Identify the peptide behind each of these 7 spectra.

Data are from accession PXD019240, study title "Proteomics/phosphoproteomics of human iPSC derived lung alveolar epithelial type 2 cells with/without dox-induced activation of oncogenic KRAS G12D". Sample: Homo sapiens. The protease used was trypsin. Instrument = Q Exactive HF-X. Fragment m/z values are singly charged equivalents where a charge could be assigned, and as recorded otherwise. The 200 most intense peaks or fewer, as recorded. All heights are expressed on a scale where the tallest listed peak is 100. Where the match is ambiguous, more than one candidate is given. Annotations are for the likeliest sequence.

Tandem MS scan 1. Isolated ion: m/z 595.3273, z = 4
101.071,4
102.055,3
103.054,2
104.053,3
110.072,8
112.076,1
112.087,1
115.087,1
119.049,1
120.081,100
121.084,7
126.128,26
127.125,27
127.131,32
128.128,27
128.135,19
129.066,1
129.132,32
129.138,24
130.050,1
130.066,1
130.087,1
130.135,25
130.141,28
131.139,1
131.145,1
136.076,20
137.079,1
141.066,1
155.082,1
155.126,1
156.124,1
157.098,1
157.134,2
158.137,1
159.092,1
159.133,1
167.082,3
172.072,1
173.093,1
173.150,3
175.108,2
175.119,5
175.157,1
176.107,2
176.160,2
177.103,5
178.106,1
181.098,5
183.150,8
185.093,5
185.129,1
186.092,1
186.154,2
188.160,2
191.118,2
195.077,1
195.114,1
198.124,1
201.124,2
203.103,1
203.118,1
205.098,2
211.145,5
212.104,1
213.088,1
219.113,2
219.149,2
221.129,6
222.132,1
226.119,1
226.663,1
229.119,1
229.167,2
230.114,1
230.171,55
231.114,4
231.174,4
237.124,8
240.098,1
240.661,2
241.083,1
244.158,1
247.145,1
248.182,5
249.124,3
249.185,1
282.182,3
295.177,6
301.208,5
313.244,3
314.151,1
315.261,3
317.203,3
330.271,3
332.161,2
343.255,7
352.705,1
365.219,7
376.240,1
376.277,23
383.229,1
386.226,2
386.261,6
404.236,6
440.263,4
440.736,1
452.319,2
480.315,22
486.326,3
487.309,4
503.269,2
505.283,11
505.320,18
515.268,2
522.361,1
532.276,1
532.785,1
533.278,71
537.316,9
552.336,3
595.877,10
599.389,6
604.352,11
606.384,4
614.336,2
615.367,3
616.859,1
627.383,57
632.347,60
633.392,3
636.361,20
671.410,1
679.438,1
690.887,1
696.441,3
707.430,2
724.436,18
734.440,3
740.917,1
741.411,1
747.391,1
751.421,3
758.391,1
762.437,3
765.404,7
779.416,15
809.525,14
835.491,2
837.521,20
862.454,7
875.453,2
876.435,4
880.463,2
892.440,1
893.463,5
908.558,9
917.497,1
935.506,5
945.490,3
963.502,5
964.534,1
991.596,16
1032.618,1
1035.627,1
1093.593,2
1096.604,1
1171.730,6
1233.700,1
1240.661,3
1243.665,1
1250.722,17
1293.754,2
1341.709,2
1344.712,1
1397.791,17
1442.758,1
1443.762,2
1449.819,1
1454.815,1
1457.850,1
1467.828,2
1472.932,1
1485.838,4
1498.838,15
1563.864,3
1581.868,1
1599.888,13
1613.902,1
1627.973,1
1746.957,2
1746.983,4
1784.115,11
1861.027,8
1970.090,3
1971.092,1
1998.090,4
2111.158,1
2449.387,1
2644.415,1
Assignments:
- 101.071: imm(Q)
- 102.055: imm(E)
- 104.053: imm(M)
- 120.081: imm(F)
- 121.084: imm(F) 13C
- 126.128: tag reporter
- 127.125: tag reporter
- 127.131: tag reporter
- 128.128: tag reporter
- 128.135: tag reporter
- 129.132: tag reporter
- 129.138: tag reporter
- 130.135: tag reporter
- 130.141: tag reporter
- 131.139: tag reporter
- 131.145: tag reporter
- 175.108: int(TT-28)
- 185.093: int(TT-18)
- 201.124: int(EV-28)
- 203.103: int(TT)
- 219.149: int(VF-28)
- 221.129: int(FT-28)
- 222.132: int(FT-28) 13C
- 229.119: int(EV)
- 230.171: cleaved tag
- 231.114: int(FT-18)
- 231.174: cleaved tag 13C
- 244.158: y2-18^2+
- 247.145: int(VF)
- 249.124: int(FT)
- 317.203: b1
- 376.240: a2
- 376.277: y1
- 386.226: b2-18
- 404.236: b2
- 486.326: int(K(tmt)Q)
- 487.309: y2-18
- 505.283: a3
- 505.320: y2
- 515.268: b3-18
- 533.278: b3
- 604.352: a4
- 606.384: int(TFK(tmt))
- 614.336: b4-18
- 615.367: int(K(tmt)QE)
- 616.859: y6-18^2+
- 632.347: b4
- 633.392: int(FK(tmt)Q)
- 636.361: y3
- 690.887: y7-17^2+
- 707.430: int(TTFK(tmt))
- 734.440: int(TFK(tmt)Q)
- 740.917: y8-18^2+
- 747.391: y4-18
- 751.421: a5
- 762.437: int(FK(tmt)QE)
- 765.404: y4
- 779.416: b5
- 862.454: b6-18
- 875.453: y5-18
- 876.435: y5-17
- 880.463: b6
- 893.463: y5
- 963.502: b7-18
- 1233.700: y6-17
- 1250.722: y6
- 1397.791: y7
- 1457.850: a9
- 1467.828: b9-18
- 1485.838: b9
- 1498.838: y8
- 1581.868: y9-18
- 1599.888: y9
- 1613.902: b10
- 1746.957: y10
Interpretation: (tmt)-SSEVFTTFK(tmt)QEMEK(tmt)
Confidence: secure
Cleavages seen: 13 of 13
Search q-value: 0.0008
Order not fixed by the main ion series: none

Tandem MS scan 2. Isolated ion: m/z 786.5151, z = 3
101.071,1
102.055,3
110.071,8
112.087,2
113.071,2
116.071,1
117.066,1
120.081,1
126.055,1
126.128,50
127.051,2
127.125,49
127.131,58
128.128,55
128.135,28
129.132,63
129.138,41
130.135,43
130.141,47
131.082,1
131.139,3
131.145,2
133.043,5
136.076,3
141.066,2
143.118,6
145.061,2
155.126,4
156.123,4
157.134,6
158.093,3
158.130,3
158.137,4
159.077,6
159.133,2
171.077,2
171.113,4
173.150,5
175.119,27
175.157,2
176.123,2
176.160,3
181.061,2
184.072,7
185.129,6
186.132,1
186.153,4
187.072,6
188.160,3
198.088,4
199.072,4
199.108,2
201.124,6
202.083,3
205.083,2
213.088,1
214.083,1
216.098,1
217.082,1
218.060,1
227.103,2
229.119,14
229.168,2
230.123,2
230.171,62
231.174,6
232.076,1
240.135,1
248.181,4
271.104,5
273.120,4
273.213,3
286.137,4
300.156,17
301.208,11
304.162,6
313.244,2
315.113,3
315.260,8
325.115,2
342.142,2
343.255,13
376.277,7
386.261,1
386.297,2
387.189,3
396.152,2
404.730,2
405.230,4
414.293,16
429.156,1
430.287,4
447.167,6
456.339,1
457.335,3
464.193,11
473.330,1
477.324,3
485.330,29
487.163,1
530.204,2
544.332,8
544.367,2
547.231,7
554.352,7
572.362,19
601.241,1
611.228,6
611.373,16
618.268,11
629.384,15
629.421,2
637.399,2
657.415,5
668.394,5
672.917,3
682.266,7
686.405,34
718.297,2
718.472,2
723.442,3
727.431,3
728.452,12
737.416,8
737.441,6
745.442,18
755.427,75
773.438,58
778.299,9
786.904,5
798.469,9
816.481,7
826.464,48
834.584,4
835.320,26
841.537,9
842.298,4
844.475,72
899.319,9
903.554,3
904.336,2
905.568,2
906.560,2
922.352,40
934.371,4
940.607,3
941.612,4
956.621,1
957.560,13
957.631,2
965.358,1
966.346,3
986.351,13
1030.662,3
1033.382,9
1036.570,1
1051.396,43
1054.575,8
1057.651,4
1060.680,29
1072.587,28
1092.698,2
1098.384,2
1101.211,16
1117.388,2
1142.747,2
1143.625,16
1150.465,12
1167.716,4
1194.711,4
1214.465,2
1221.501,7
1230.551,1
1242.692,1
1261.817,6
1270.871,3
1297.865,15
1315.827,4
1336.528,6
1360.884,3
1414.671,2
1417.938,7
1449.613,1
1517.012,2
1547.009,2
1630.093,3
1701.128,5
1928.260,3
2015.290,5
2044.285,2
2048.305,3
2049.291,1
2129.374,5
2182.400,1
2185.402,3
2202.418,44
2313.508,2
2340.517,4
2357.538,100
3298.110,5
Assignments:
- 102.055: imm(E)
- 126.128: tag reporter
- 127.125: tag reporter
- 127.131: tag reporter
- 128.128: tag reporter
- 128.135: tag reporter
- 129.132: tag reporter
- 129.138: tag reporter
- 130.135: tag reporter
- 130.141: tag reporter
- 131.139: tag reporter
- 131.145: tag reporter
- 230.171: cleaved tag
- 231.174: cleaved tag 13C
- 315.260: a1
- 343.255: b1
- 376.277: y1
- 430.287: b2
- 477.324: y2
- 544.332: b3
- 629.421: a4
- 657.415: b4
- 728.452: b5
- 834.584: y3
- 841.537: b6
- 940.607: b7
- 941.612: b7 13C
- 1060.680: y5
- 1297.865: b8
- 1417.938: y6
- 1517.012: y7
- 1630.093: y8
- 1701.128: y9
- 1928.260: y11
- 2015.290: y12
- 2357.538: parent
Interpretation: (tmt)-LSNLALVK(tmt)PEK(tmt)TK(tmt)
Confidence: probable
Cleavages seen: 11 of 12
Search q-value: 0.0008
Order not fixed by the main ion series: P9-E10

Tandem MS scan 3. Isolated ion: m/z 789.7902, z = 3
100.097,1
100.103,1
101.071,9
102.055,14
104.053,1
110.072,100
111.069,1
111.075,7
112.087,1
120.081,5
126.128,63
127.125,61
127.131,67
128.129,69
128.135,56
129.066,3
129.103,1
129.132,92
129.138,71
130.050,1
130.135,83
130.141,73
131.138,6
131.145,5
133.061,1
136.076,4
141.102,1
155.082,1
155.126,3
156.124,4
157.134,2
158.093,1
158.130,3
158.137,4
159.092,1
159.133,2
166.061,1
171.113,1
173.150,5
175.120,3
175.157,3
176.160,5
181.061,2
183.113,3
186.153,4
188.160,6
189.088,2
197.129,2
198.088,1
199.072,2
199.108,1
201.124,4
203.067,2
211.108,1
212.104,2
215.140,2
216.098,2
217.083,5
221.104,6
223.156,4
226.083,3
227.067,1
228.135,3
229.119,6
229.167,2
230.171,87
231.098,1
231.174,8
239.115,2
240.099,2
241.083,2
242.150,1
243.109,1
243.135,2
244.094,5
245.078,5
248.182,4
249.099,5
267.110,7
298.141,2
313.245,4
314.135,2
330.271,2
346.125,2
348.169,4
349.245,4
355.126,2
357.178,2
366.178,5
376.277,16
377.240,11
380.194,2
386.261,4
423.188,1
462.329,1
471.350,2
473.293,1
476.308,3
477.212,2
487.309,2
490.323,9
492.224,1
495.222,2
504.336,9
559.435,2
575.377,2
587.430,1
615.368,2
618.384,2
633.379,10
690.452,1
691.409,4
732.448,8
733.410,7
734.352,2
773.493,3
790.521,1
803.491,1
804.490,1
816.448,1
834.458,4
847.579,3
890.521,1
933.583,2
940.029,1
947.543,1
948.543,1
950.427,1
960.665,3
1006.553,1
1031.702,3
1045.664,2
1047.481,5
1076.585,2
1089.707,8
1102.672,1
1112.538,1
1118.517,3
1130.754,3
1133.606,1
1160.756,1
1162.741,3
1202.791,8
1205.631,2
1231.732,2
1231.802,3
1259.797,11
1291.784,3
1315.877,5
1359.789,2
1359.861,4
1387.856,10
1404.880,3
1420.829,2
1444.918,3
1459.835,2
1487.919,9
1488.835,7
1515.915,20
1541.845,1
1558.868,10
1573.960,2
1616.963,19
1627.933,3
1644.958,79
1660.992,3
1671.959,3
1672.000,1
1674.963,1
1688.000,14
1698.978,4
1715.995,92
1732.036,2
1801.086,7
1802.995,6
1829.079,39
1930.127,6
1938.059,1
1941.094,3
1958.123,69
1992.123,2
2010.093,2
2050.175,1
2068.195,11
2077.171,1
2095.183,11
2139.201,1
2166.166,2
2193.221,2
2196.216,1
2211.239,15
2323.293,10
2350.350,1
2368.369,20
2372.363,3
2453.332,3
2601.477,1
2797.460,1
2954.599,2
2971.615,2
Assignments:
- 101.071: imm(Q)
- 102.055: imm(E)
- 104.053: imm(M)
- 120.081: imm(F)
- 126.128: tag reporter
- 127.125: tag reporter
- 127.131: tag reporter
- 128.129: tag reporter
- 128.135: tag reporter
- 129.132: tag reporter
- 129.138: tag reporter
- 130.135: tag reporter
- 130.141: tag reporter
- 131.138: tag reporter
- 131.145: tag reporter
- 230.171: cleaved tag
- 231.174: cleaved tag 13C
- 349.245: a1
- 376.277: y1
- 377.240: b1
- 462.329: a2
- 473.293: y2-17
- 490.323: b2
- 618.384: b3
- 733.410: b4
- 816.448: b5-18
- 834.458: b5
- 847.579: y3
- 947.543: b6
- 960.665: y4
- 1031.702: y5
- 1076.585: b7
- 1162.741: y6
- 1205.631: b8
- 1291.784: y7
- 1420.829: y8
- 1616.963: y10-18
Interpretation: (tmt)-FLQDTIEEMALK(tmt)NK(tmt)
Confidence: probable
Cleavages seen: 12 of 13
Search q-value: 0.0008
Order not fixed by the main ion series: K12-N13

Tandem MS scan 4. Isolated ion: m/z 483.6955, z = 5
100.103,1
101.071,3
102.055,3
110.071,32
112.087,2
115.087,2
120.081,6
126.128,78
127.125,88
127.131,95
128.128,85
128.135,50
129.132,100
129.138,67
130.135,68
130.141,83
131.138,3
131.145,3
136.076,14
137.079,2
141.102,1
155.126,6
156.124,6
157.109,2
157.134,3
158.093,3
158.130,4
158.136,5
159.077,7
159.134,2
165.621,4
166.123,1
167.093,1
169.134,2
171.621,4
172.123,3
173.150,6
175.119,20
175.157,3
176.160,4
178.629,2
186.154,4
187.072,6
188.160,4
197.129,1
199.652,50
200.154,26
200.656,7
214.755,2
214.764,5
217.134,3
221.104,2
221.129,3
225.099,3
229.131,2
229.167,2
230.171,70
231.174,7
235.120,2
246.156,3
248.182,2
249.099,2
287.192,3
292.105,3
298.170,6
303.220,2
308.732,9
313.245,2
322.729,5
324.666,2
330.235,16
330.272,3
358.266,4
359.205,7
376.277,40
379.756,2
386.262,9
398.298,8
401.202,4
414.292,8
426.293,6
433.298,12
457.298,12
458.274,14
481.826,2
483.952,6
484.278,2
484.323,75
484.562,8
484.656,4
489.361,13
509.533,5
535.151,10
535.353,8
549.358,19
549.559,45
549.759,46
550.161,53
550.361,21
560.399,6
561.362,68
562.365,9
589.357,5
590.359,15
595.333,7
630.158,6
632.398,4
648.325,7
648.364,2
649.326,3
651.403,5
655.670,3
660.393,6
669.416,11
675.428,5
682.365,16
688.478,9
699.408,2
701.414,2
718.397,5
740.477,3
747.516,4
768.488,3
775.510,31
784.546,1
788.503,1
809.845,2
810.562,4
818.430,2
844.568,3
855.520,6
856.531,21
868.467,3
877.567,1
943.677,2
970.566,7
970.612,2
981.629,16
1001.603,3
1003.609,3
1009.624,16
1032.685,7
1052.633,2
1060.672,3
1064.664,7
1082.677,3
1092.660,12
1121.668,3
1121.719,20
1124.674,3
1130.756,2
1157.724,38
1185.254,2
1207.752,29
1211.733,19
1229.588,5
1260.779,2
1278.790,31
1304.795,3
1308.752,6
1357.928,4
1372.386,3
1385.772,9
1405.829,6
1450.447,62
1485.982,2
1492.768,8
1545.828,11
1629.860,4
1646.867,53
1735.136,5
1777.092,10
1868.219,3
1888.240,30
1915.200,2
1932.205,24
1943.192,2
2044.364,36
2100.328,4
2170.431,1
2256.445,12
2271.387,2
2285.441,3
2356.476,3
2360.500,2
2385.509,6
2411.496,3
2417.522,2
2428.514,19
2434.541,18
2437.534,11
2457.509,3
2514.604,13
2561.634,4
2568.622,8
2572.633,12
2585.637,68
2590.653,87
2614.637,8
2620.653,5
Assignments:
- 110.071: imm(H)
- 112.087: imm(R-17)
- 120.081: imm(F)
- 126.128: tag reporter
- 127.125: tag reporter
- 127.131: tag reporter
- 128.128: tag reporter
- 128.135: tag reporter
- 129.132: tag reporter
- 129.138: tag reporter
- 130.135: tag reporter
- 130.141: tag reporter
- 131.138: tag reporter
- 131.145: tag reporter
- 157.109: y1-18
- 158.093: y1-17
- 175.119: y1
- 229.131: y2-17
- 230.171: cleaved tag
- 231.174: cleaved tag 13C
- 246.156: y2
- 303.220: a1
- 590.359: b10^3+
- 688.478: b2
- 747.516: a3
- 775.510: b3
- 856.531: b9^2+
- 970.566: b12-17^2+
- 981.629: a5
- 1009.624: b5
- 1060.672: y8
- 1092.660: b6-18
- 1157.724: y9
- 1304.795: y10
- 1405.829: y11
Interpretation: (tmt)-TK(tmt)SPHTFPK(tmt)GTSVIAR
Confidence: probable
Cleavages seen: 10 of 15
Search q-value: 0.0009
Order not fixed by the main ion series: T1-K2, P4-H5, T11-I14

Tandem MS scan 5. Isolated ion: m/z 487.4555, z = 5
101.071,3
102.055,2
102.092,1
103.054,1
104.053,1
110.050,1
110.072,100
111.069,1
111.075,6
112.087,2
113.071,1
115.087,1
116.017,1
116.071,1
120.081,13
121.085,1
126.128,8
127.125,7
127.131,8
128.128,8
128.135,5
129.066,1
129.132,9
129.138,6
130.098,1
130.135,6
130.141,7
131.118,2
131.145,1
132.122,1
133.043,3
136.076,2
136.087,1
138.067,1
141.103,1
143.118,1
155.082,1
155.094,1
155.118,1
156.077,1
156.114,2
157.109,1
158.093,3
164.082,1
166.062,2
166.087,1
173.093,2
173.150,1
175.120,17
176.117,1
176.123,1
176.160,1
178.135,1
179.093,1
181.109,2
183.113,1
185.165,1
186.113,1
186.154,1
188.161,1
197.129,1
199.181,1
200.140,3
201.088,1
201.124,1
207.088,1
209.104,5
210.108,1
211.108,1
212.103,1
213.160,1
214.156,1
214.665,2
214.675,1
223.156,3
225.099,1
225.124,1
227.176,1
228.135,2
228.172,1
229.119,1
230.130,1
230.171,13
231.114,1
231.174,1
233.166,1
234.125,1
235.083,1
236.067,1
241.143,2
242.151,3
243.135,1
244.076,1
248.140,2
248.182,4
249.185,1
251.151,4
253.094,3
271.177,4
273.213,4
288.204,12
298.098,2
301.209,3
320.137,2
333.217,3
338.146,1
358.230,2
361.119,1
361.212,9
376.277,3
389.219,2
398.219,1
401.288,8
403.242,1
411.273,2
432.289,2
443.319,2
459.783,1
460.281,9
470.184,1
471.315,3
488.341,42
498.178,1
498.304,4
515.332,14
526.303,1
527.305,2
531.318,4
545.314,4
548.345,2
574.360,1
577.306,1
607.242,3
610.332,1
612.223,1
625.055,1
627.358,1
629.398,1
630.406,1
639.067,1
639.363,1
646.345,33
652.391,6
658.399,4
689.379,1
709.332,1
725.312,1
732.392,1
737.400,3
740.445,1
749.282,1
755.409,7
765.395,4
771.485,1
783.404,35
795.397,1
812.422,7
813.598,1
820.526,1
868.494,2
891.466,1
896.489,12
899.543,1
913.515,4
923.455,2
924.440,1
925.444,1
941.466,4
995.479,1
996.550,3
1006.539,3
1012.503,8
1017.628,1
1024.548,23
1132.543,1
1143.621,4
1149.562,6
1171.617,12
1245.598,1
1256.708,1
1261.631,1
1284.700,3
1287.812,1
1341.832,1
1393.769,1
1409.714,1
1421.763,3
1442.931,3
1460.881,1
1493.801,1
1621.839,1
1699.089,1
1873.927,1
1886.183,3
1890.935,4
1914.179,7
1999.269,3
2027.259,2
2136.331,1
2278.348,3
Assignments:
- 101.071: imm(Q)
- 102.055: imm(E)
- 104.053: imm(M)
- 110.072: imm(H)
- 111.075: imm(H) 13C
- 112.087: imm(R-17)
- 120.081: imm(F)
- 121.085: imm(F) 13C
- 126.128: tag reporter
- 127.125: tag reporter
- 127.131: tag reporter
- 128.128: tag reporter
- 128.135: tag reporter
- 129.132: tag reporter
- 129.138: tag reporter
- 130.135: tag reporter
- 130.141: tag reporter
- 131.145: tag reporter
- 133.043: imm(C(cam))
- 157.109: y1-18
- 158.093: y1-17
- 173.093: int(AE-28)
- 175.120: y1
- 176.123: y1 13C
- 181.109: int(HA-28)
- 199.181: int(II-28)
- 200.140: int(NI-28)
- 201.088: int(AE)
- 209.104: int(HA)
- 210.108: int(HA) 13C
- 214.156: int(LQ-28)
- 223.156: int(HL-28)
- 225.099: int(DH-28)
- 227.176: int(II)
- 228.135: int(NI)
- 230.171: cleaved tag
- 231.174: cleaved tag 13C
- 242.151: int(LQ)
- 251.151: int(HL)
- 253.094: int(DH)
- 271.177: y2-17
- 288.204: y2
- 298.098: int(C(cam)H)
- 320.137: int(HAE-18)
- 333.217: a1
- 338.146: int(HAE)
- 361.119: int(AEC(cam))
- 361.212: b1
- 389.219: int(LQF)
- 398.219: int(FLH)
- 401.288: y3
- 432.289: a2
- 460.281: b2
- 498.178: int(HAEC(cam))
- 498.304: y4-17
- 515.332: y4
- 531.318: b3
- 577.306: b8-18^2+
- 646.345: b4
- 652.391: y5
- 755.409: a5
- 765.395: b5-18
- 783.404: b5
- 795.397: y6-17
- 812.422: y6
- 868.494: a6
- 896.489: b6
- 923.455: y7-18
- 924.440: y7-17
- 925.444: y7-17 13C
- 941.466: y7
- 995.479: y8-17
- 996.550: a7
- 1006.539: b7-18
- 1012.503: y8
- 1024.548: b7
- 1132.543: y9-17
- 1143.621: a8
- 1149.562: y9
- 1171.617: b8
- 1256.708: a9
- 1284.700: b9
- 1393.769: a10
- 1409.714: y11
- 1421.763: b10
- 1621.839: b12
Interpretation: (tmt)-MVADHLQFLHAEC(cam)HNIIR
Confidence: secure
Cleavages seen: 17 of 17
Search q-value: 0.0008
Order not fixed by the main ion series: none

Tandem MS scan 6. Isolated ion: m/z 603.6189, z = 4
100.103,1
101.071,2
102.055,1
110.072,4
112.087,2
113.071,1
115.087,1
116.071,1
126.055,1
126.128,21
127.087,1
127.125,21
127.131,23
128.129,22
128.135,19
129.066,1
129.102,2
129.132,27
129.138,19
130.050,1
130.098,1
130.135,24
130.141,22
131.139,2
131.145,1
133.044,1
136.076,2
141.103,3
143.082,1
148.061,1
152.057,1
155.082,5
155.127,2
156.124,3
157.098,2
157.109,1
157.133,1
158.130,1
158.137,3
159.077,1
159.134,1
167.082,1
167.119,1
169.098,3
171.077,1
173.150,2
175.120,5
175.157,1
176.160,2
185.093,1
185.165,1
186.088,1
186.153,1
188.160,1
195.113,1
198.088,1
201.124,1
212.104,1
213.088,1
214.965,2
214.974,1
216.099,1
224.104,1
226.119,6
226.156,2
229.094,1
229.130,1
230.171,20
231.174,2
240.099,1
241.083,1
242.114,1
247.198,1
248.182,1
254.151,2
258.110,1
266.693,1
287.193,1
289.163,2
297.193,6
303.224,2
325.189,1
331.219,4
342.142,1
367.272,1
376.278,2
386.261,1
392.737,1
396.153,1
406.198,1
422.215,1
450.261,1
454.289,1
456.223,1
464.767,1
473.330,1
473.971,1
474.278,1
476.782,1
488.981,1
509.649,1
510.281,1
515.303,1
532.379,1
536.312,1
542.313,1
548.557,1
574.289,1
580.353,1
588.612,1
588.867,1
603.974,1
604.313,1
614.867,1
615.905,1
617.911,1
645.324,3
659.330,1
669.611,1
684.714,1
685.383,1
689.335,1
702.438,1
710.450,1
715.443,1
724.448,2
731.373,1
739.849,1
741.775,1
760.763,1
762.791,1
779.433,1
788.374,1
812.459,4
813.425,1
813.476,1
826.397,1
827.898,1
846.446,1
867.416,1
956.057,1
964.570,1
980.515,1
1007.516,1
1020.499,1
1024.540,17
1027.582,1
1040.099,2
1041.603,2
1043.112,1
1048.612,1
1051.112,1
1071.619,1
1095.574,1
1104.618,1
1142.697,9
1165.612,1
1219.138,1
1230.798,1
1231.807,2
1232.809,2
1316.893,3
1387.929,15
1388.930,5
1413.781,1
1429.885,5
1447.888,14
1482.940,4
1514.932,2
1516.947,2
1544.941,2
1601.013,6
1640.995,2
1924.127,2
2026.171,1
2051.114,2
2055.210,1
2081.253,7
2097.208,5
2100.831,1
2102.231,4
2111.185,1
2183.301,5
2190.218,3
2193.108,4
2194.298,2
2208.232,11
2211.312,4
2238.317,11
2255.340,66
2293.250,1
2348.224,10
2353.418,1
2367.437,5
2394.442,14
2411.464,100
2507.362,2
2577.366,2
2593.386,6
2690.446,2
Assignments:
- 102.055: imm(E)
- 112.087: imm(R-17)
- 126.128: tag reporter
- 127.125: tag reporter
- 127.131: tag reporter
- 128.129: tag reporter
- 128.135: tag reporter
- 129.132: tag reporter
- 129.138: tag reporter
- 130.135: tag reporter
- 130.141: tag reporter
- 131.139: tag reporter
- 131.145: tag reporter
- 230.171: cleaved tag
- 231.174: cleaved tag 13C
- 303.224: a1
- 331.219: b1
- 367.272: y2^2+
- 376.278: y1
- 542.313: b3
- 812.459: b5
- 1007.516: b7-17
- 1024.540: b7
- 1095.574: b8
- 1316.893: y5
- 1387.929: y6
- 1388.930: y6 13C
- 2081.253: y12
- 2411.464: parent
Interpretation: (tmt)-TPNNRPDAPK(tmt)EK(tmt)K(tmt)
Confidence: probable
Cleavages seen: 7 of 12
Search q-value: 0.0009
Order not fixed by the main ion series: P2-N3, N4-R5, P6-D7, P9-E11

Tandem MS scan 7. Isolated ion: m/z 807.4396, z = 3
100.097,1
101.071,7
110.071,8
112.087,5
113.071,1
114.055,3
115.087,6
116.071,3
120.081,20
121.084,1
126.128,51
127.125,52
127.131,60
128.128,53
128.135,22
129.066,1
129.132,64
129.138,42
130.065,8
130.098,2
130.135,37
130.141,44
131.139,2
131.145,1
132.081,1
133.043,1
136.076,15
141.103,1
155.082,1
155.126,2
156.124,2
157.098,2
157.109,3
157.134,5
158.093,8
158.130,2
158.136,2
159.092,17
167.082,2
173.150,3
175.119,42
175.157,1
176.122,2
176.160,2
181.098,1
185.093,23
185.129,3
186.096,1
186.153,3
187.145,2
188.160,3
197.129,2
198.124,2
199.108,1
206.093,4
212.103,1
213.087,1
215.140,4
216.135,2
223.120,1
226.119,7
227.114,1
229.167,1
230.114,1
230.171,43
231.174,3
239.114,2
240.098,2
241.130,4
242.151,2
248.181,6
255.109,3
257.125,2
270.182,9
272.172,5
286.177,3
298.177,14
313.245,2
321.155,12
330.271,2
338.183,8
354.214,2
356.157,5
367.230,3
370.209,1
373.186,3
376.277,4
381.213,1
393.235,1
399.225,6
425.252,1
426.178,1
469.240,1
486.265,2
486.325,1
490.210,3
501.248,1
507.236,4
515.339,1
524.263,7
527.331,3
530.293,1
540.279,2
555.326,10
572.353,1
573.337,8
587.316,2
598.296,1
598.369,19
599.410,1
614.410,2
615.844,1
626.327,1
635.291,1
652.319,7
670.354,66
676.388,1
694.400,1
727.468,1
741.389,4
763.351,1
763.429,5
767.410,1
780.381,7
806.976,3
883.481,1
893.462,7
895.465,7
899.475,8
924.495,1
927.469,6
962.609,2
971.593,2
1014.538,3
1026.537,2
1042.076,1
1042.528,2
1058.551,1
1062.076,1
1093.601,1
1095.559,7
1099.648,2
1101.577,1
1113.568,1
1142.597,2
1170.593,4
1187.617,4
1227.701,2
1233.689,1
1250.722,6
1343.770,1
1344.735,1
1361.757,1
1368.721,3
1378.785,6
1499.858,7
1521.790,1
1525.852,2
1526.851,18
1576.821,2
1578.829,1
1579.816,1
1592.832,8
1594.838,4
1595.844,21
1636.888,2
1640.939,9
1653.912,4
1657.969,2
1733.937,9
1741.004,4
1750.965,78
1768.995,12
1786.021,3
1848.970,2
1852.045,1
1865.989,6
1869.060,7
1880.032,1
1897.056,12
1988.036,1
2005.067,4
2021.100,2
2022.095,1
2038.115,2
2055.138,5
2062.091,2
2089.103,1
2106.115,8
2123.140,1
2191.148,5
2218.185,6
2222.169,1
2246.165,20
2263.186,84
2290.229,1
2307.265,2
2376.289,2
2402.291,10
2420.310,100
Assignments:
- 101.071: imm(Q)
- 112.087: imm(R-17)
- 114.055: b1
- 120.081: imm(F)
- 121.084: imm(F) 13C
- 126.128: tag reporter
- 127.125: tag reporter
- 127.131: tag reporter
- 128.128: tag reporter
- 128.135: tag reporter
- 129.132: tag reporter
- 129.138: tag reporter
- 130.135: tag reporter
- 130.141: tag reporter
- 131.139: tag reporter
- 131.145: tag reporter
- 136.076: imm(Y)
- 157.098: a2
- 157.109: y1-18
- 157.134: int(AL-28)
- 158.093: y1-17
- 159.092: imm(W)
- 167.082: b2-18
- 175.119: y1
- 176.122: y1 13C
- 185.093: b2
- 185.129: int(AL)
- 186.096: b2 13C
- 187.145: int(LT-28)
- 197.129: int(LT-18)
- 198.124: int(PQ-28)
- 213.087: int(DP)
- 215.140: int(LT)
- 226.119: int(PQ)
- 230.171: cleaved tag
- 231.174: cleaved tag 13C
- 242.151: int(LQ)
- 257.125: int(QQ)
- 270.182: a3
- 286.177: int(ALT)
- 298.177: b3
- 321.155: y2-17
- 338.183: y2
- 370.209: int(LQQ)
- 373.186: int(TRD)
- 381.213: b4-18
- 399.225: b4
- 486.265: int(LTRD)
- 486.325: int(QK(tmt))
- 501.248: int(PQFQ)
- 507.236: y3-17
- 524.263: y3
- 527.331: a5
- 555.326: b5
- 599.410: int(QK(tmt)L)
- 635.291: y4-17
- 652.319: y4
- 670.354: b6
- 727.468: int(QK(tmt)LQ)
- 763.351: y5-17
- 763.429: y9^2+
- 767.410: b7
- 780.381: y5
- 893.462: y6
- 895.465: b8
- 924.495: y12-18^2+
- 971.593: int(PQFQK(tmt)L)
- 1014.538: a9
- 1042.076: b15^2+
- 1042.528: b9
- 1062.076: y14^2+
- 1142.597: a10
- 1170.593: b10
- 1233.689: y7-17
- 1250.722: y7
- 1361.757: y8-17
- 1378.785: y8
- 1525.852: y9
- 1636.888: y10-17
- 1640.939: b12
- 1653.912: y10
- 1733.937: y11-17
- 1741.004: a13
- 1750.965: y11
- 1768.995: b13
- 1848.970: y12-17
- 1865.989: y12
- 1869.060: a14
- 1880.032: b14-17
- 1897.056: b14
- 2005.067: y13-17
- 2106.115: y14-17
- 2123.140: y14
- 2290.229: y16-17
- 2307.265: y16
- 2420.310: parent
Interpretation: (ac)-AALTRDPQFQK(tmt)LQQWYR
Confidence: secure
Cleavages seen: 16 of 16
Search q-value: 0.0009
Order not fixed by the main ion series: none